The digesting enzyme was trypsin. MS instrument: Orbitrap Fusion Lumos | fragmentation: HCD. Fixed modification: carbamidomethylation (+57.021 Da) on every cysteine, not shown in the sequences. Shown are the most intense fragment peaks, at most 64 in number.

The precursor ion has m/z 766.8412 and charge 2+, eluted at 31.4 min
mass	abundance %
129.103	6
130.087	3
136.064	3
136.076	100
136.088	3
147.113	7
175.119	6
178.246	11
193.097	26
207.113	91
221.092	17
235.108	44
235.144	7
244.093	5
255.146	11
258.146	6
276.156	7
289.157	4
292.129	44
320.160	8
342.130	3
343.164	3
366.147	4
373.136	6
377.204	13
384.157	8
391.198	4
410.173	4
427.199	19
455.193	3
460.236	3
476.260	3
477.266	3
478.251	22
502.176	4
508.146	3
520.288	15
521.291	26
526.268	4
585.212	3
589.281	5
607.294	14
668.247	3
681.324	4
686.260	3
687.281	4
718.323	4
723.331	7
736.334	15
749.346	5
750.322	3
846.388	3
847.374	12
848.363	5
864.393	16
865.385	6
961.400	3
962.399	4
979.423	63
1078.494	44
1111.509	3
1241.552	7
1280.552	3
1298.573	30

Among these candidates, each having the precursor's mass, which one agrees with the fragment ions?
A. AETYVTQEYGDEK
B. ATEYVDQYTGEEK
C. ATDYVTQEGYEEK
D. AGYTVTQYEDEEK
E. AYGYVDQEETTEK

Final answer: E, AYGYVDQEETTEK. Ion types: b and y; matched: 2 for A, 2 for B, 2 for C, 4 for D and 14 for E.

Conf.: 99%
Peak annotations: 129.10 [y1-H2O], 130.09 [y1-NH3], 136.08 [immonium Y], 147.11 [y1], 193.10 [internal-YG-CO], 207.11 [a2], 221.09 [internal-YG], 235.11 [b2], 244.09 [internal-DQ], 258.15 [y2-H2O], 276.16 [y2], 292.13 [b3], 320.16 [internal-GYV], 343.16 [internal-VDQ], 373.14 [internal-DQE], 377.20 [y3], 384.16 [internal-YGY], 427.20 [a4], 455.19 [b4], 460.24 [y4-H2O], 478.25 [y4], 502.18 [internal-DQEE], 589.28 [y5-H2O], 607.29 [y5], 718.32 [y6-H2O], 736.33 [y6], 846.39 [y7-H2O], 847.37 [y7-NH3], 864.39 [y7], 962.40 [y8-NH3], 979.42 [y8], 1078.49 [y9], 1241.55 [y10], 1298.57 [y11]